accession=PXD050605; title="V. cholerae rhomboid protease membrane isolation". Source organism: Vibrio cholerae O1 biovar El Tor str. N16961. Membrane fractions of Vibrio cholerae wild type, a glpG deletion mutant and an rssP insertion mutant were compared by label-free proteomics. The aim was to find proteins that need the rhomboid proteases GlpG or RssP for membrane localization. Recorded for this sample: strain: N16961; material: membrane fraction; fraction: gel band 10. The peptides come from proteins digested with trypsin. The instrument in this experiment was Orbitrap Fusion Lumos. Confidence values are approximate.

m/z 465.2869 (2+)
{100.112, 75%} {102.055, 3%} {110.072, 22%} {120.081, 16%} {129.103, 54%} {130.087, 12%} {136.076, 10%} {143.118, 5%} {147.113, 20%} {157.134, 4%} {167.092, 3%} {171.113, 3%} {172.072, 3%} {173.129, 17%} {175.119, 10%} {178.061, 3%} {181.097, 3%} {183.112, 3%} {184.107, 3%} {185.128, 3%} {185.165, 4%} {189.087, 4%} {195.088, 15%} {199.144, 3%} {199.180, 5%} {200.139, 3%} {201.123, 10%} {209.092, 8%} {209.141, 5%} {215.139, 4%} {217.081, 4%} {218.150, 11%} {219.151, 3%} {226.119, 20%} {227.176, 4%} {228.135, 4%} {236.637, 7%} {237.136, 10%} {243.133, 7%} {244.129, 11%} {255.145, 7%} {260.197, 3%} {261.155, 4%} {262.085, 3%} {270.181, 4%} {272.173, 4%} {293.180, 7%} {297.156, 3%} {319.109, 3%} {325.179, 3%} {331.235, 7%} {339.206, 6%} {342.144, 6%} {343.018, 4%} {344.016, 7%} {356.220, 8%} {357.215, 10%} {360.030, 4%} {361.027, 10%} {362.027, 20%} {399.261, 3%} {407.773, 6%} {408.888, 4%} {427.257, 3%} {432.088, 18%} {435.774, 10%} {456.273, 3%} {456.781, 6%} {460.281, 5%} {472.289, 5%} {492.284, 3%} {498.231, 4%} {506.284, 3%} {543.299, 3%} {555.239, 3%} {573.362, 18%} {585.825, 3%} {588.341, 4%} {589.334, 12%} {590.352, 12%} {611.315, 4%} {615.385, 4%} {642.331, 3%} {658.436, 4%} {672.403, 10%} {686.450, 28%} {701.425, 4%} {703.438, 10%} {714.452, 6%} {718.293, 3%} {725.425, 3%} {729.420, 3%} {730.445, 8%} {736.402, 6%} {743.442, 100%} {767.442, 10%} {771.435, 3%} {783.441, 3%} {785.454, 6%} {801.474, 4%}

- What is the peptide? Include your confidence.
  DKLLEIAK (confidence 0.99)

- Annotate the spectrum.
  102.055 is imm. E, 129.103 is y(1)-H2O, 130.087 is y(1)-NH3, 147.113 is y(1), 200.139 is y(2)-H2O, 201.123 is y(2)-NH3, 218.150 is y(2), 226.119 is b(2)-H2O, 244.129 is b(2), 331.235 is y(3), 339.206 is b(3)-H2O, 357.215 is b(3), 399.261 is y(7)-NH3++, 407.773 is y(7)++, 460.281 is y(4), 573.362 is y(5), 686.450 is y(6)

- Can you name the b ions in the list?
  b2 and b3.

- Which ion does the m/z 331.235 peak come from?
  Peak m/z 331.235 -> y(3): the last 3 residues (IAK), charge 1+.

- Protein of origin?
  Ribosomal RNA small subunit methyltransferase I (rsmI, Q9KUD9), residues 154 to 161.